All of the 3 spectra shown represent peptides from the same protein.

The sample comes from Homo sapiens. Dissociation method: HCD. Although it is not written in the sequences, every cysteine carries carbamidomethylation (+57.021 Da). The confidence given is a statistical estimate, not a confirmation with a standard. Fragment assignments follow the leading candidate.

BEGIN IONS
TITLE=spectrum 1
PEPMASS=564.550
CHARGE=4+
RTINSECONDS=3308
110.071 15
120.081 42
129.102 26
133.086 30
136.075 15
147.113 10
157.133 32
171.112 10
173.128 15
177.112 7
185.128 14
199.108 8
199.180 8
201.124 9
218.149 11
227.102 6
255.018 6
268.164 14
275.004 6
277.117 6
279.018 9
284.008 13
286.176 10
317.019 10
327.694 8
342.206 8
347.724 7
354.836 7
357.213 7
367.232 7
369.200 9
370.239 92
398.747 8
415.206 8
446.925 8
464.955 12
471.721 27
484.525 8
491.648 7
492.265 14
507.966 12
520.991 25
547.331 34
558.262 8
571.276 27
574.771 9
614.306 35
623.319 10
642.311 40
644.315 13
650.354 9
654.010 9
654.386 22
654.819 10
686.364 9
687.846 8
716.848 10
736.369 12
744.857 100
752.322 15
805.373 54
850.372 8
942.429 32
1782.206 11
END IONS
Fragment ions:
369.200 → y3
571.276 → y5
642.311 → y6
805.373 → y7
942.429 → y8
471.721 → y8^2+
614.306 → y11^2+
687.846 → y12^2+
744.857 → y14^2+
686.364 → y19^3+
199.108 → b2
654.386 → b6
327.694 → b6^2+
171.112 → a2
157.133 → AL-CO internal
173.128 → TV-CO internal
185.128 → AL internal
201.124 → TV internal
268.164 → TAL-H2O internal
286.176 → TAL internal
357.213 → KDL internal
110.071 → immonium H
120.081 → immonium F
136.075 → immonium Y
Candidate: PTVKDLIGGFTALHYAAMHGR (prob. 0.99)

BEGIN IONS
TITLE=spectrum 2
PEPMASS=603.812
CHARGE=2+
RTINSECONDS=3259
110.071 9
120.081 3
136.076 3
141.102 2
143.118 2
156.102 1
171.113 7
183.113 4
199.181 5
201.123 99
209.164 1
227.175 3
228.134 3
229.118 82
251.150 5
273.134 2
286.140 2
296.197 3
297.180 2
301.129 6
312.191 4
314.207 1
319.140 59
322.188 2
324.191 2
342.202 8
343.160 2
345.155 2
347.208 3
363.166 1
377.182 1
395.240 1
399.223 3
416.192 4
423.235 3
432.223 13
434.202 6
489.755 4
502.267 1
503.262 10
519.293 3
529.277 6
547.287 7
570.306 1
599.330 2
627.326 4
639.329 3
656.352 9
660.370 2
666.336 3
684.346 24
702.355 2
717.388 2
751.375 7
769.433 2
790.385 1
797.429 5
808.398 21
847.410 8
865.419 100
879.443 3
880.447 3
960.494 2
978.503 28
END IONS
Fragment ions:
319.140 → y2
432.223 → y3
503.262 → y4
751.375 → y6
808.398 → y7
865.419 → y8
978.503 → y9
489.755 → y9^2+
229.118 → b2
342.202 → b3
399.223 → b4
301.129 → y2-H2O
790.385 → y7-H2O
847.410 → y8-H2O
960.494 → y9-H2O
324.191 → b3-H2O
201.123 → a2
314.207 → a3
143.118 → IG-CO internal
171.113 → IG internal
199.181 → LI-CO internal
227.175 → LI internal
228.134 → IGG internal
251.150 → LH internal
322.188 → ALH internal
363.166 → GGFT internal
377.182 → GFTA internal
423.235 → TALH internal
110.071 → immonium H
120.081 → immonium F
136.076 → immonium Y
Candidate: DLIGGFTALHY (prob. 0.99)

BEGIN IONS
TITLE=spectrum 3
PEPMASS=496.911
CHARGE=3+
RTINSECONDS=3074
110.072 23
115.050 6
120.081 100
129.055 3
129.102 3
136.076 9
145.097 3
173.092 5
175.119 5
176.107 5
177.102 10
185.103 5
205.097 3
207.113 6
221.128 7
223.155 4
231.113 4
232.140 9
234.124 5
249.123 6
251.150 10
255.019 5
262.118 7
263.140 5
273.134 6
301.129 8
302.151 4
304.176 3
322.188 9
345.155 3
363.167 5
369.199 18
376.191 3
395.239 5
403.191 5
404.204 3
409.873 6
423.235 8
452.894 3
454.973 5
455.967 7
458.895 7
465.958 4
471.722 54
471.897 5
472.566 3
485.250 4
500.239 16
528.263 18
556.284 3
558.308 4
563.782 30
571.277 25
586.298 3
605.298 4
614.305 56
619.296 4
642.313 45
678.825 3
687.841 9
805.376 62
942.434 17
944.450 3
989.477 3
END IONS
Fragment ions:
175.119 → y1
232.140 → y2
369.199 → y3
185.103 → y3^2+
500.239 → y4
571.277 → y5
642.313 → y6
805.376 → y7
403.191 → y7^2+
942.434 → y8
471.722 → y8^2+
528.263 → y9^2+
563.782 → y10^2+
614.305 → y11^2+
409.873 → y11^3+
687.841 → y12^2+
458.895 → y12^3+
115.050 → b2
262.118 → b3
363.167 → b4
989.477 → b10
605.298 → y11-H2O^2+
345.155 → b4-H2O
234.124 → a3
145.097 → TA-CO internal
173.092 → TA internal
177.102 → GF-CO internal
205.097 → GF internal
221.128 → FT-CO internal
223.155 → LH-CO internal
231.113 → FT-H2O internal
249.123 → FT internal
251.150 → LH internal
273.134 → HY-CO internal
301.129 → HY internal
322.188 → ALH internal
423.235 → TALH internal
485.250 → ALHY internal
110.072 → immonium H
120.081 → immonium F
136.076 → immonium Y
Candidate: GGFTALHYAAMHGR (prob. 0.99)

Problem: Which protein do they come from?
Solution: Ankyrin repeat and SOCS box protein 7 (ASB7, Q9H672).

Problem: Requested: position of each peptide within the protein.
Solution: PTVKDLIGGFTALHYAAMHGR (73-93), DLIGGFTALHY (77-87), GGFTALHYAAMHGR (80-93).

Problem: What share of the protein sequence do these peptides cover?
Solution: 21 out of 318 residues (7%).